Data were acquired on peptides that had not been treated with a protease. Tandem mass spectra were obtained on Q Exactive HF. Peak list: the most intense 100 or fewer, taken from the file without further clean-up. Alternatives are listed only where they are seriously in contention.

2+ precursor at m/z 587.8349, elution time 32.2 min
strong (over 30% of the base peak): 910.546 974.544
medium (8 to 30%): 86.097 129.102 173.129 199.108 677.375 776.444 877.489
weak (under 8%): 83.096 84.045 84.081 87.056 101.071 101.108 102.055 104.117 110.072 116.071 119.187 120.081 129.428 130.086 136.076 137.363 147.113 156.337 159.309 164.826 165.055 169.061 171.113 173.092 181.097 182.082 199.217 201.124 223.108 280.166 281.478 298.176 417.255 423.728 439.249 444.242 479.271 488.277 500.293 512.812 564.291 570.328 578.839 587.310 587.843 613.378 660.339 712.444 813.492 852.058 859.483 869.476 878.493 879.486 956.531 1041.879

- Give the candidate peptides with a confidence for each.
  {"SLPTVIM[+15.9949]RNK": 0.99}

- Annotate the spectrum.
  K-NH3 immonium = 84.081; L/I immonium = 86.097; N immonium = 87.056; K immonium = 101.108; y1-H2O = 129.102; y1-NH3 = 130.086; y1 = 147.113; internal PT-CO = 171.113; a2 = 173.129; internal PT-H2O = 181.097; internal PT = 199.108; b2 = 201.124; b3-H2O = 280.166; b3 = 298.176; y3 = 417.255; y7++ = 439.249; y4-CH4SO = 500.293; y4 = 564.291; y5-CH4SO = 613.378; y5 = 677.375; y6-CH4SO = 712.444; y6 = 776.444; y7-CH4SO = 813.492; y7-H2O = 859.483; y7 = 877.489; y7 13C = 878.493; y8-CH4SO = 910.546; y8-H2O = 956.531; y8 = 974.544

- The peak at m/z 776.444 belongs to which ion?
  The peak at m/z 776.444 is the ion y6, which here means the last 6 residues (VIMRNK), charge 1+.

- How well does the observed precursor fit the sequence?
  The calculated m/z equals 587.8343; accordingly, the error equals +1.1 ppm.

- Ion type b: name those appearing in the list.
  b2 and b3.